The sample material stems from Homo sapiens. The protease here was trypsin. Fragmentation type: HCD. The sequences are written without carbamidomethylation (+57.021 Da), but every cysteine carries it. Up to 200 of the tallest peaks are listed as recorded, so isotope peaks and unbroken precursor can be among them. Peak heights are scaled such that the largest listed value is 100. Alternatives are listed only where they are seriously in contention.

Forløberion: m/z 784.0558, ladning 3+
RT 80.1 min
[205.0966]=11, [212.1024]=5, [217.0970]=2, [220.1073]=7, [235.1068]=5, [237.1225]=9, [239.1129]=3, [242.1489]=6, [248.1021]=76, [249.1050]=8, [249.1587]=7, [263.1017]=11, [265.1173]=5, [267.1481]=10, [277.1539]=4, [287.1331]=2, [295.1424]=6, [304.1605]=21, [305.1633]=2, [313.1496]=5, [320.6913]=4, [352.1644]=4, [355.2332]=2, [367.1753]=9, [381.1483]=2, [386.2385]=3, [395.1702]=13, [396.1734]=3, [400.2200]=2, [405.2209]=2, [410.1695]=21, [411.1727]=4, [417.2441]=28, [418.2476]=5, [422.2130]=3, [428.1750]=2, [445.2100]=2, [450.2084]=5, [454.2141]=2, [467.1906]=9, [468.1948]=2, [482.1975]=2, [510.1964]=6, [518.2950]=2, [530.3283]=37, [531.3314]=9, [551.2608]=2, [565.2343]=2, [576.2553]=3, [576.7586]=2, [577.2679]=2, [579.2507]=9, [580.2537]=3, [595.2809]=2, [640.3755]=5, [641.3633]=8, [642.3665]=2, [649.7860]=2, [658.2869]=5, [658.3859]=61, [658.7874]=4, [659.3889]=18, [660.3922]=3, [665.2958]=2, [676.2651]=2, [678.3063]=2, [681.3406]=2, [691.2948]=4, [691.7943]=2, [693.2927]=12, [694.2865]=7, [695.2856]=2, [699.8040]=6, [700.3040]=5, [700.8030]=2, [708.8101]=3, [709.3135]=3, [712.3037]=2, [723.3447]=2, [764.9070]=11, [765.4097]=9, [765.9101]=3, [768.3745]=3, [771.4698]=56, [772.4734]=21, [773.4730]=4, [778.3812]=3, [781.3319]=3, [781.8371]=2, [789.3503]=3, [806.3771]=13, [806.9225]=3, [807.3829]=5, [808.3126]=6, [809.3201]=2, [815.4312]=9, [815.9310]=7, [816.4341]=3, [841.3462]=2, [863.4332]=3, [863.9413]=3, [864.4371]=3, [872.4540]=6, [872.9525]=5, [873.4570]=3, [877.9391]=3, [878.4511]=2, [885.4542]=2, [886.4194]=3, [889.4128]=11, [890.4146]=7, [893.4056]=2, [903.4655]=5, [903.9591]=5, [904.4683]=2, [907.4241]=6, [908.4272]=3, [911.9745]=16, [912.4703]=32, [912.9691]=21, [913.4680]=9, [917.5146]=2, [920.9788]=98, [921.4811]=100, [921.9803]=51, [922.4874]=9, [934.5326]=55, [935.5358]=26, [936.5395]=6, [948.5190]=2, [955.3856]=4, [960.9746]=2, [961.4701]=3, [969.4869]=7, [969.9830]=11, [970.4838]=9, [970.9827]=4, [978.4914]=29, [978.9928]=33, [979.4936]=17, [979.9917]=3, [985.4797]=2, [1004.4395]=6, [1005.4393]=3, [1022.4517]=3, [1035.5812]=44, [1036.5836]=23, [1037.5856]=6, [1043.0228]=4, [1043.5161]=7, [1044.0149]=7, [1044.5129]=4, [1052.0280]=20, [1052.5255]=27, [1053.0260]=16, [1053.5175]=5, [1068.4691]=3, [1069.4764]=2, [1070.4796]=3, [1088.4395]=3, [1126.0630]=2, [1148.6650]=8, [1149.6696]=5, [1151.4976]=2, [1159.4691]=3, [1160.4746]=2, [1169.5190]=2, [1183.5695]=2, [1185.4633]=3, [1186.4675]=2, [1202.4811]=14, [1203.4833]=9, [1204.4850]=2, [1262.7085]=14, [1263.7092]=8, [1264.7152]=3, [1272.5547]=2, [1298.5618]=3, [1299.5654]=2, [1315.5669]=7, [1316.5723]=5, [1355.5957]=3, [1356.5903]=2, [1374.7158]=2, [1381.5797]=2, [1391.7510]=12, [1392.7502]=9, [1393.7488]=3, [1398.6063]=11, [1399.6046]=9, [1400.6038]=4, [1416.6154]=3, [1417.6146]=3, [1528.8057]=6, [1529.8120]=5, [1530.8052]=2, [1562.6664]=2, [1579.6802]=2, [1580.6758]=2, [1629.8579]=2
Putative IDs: {"[Carbamyl]-GFFDPNTHENLTYLQLLER": "confident, 99%"}
Modified residues: carbamylation on the N-terminus
Precursor error: +2.8 ppm
Matched intensity: 86%
Bond coverage: 16 of 18
Observed mass: 2349.146 Da
Order not shown by the fragments: G1-F2, E18-R19
Peak identities: 304.16 y2 | 417.24 y3 | 530.33 y4 | 658.39 y5 | 771.47 y6 | 386.24 y6++ | 934.53 y7 | 1035.58 y8 | 518.30 y8++ | 1148.67 y9 | 1262.71 y10 | 1391.75 y11 | 1528.81 y12 | 764.91 y12++ | 1629.86 y13 | 815.43 y13++ | 872.45 y14++ | 920.98 y15++ | 978.49 y16++ | 1052.03 y17++ | 248.10 b2 | 395.17 b3 | 510.20 b4 | 1088.44 b9 | 1202.48 b10 | 1315.57 b11 | 658.29 b11++ | 1416.62 b12 | 708.81 b12++ | 1579.68 b13 | 287.13 y2-NH3 | 400.22 y3-NH3 | 640.38 y5-H2O | 641.36 y5-NH3 | 320.69 y5-H2O++ | 917.51 y7-NH3 | 1374.72 y11-NH3 | 806.92 y13-NH3++ | 911.97 y15-H2O++ | 912.47 y15-NH3++ | 969.49 y16-H2O++ | 969.98 y16-NH3++ | 1043.02 y17-H2O++ | 1043.52 y17-NH3++ | 1185.46 b10-NH3 | 1398.61 b12-H2O | 699.80 b12-H2O++ | 781.33 b13-H2O++ | 220.11 a2 | 367.18 a3 | 778.38 prec-NH3+++ | 212.10 int(PN) | 235.11 int(FD-CO) | 237.12 int(TY-CO) | 239.11 int(TH) | 242.15 int(LQ) | 249.16 int(YL-CO) | 263.10 int(FD) | 265.12 int(TY) | 267.15 int(FF-CO) | 277.15 int(YL) | 295.14 int(FF) | 313.15 int(PNT) | 355.23 int(LQL) | 381.15 int(HEN) | 410.17 int(FFD) | 428.18 int(DPNT) | 450.21 int(PNTH) | 482.20 int(NTHE) | 579.25 int(PNTHE) | 693.29 int(PNTHEN) | 249.11 b2 isotope | 305.16 y2 isotope | 396.17 b3 isotope | 411.17 int(FFD) isotope | 418.25 y3 isotope | 531.33 y4 isotope | 580.25 int(PNTHE) isotope | 642.37 y5-NH3 isotope | 658.79 b11++ isotope | 659.39 y5 isotope | 660.39 y5 2nd isotope | 700.30 b12-H2O++ isotope | 700.80 b12-H2O++ 2nd isotope | 709.31 b12++ isotope | 765.41 y12++ isotope | 765.91 y12++ 2nd isotope | 772.47 y6 isotope | 773.47 y6 2nd isotope | 781.84 b13-H2O++ isotope | 815.93 y13++ isotope | 816.43 y13++ 2nd isotope | 872.95 y14++ isotope | 873.46 y14++ 2nd isotope | 912.97 y15-NH3++ isotope | 913.47 y15-NH3++ 2nd isotope | 921.48 y15++ isotope | 921.98 y15++ 2nd isotope | 922.49 y15++ 3rd isotope | 935.54 y7 isotope | 936.54 y7 2nd isotope | 970.48 y16-NH3++ isotope | 970.98 y16-NH3++ 2nd isotope | 978.99 y16++ isotope | 979.49 y16++ 2nd isotope | 979.99 y16++ 3rd isotope | 1036.58 y8 isotope | 1037.59 y8 2nd isotope | 1044.01 y17-NH3++ isotope | 1044.51 y17-NH3++ 2nd isotope | 1052.53 y17++ isotope | 1053.03 y17++ 2nd isotope | 1149.67 y9 isotope | 1186.47 b10-NH3 isotope | 1203.48 b10 isotope | 1204.49 b10 2nd isotope | 1263.71 y10 isotope | 1264.72 y10 2nd isotope | 1316.57 b11 isotope | 1392.75 y11 isotope | 1393.75 y11 2nd isotope | 1399.60 b12-H2O isotope | 1400.60 b12-H2O 2nd isotope | 1417.61 b12 isotope | 1529.81 y12 isotope | 1530.81 y12 2nd isotope | 1580.68 b13 isotope